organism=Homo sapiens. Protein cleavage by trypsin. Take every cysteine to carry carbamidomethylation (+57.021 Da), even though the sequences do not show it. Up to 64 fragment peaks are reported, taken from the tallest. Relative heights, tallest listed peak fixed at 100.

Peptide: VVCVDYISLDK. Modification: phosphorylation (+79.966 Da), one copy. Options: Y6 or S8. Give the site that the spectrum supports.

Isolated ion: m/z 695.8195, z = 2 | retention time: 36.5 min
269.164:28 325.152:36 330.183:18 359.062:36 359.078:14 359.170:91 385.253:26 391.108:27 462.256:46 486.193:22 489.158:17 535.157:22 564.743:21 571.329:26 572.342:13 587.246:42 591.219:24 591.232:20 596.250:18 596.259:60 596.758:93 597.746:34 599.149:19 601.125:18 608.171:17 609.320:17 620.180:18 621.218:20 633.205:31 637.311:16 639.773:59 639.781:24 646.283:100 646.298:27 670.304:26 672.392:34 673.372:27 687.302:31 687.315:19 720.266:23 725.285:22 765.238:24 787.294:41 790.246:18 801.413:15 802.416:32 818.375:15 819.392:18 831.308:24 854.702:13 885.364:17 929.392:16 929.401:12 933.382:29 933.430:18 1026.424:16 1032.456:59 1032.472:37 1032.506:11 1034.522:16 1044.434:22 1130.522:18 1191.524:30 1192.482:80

y4 at 462.256 and b7 at 929.392: consistent with Y6, not with S8. The modified site is Y6, giving VVCVDY[+79.9663]ISLDK.

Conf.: 99%
Peak labels:
- y4, 462.26
- y6, 818.38
- y7, 933.38
- y8, 1032.47
- y9, 1192.48
- y9(2+), 596.76
- y10(2+), 646.28
- b3, 359.17
- b7, 929.39
- precursor-NH3(2+), 687.30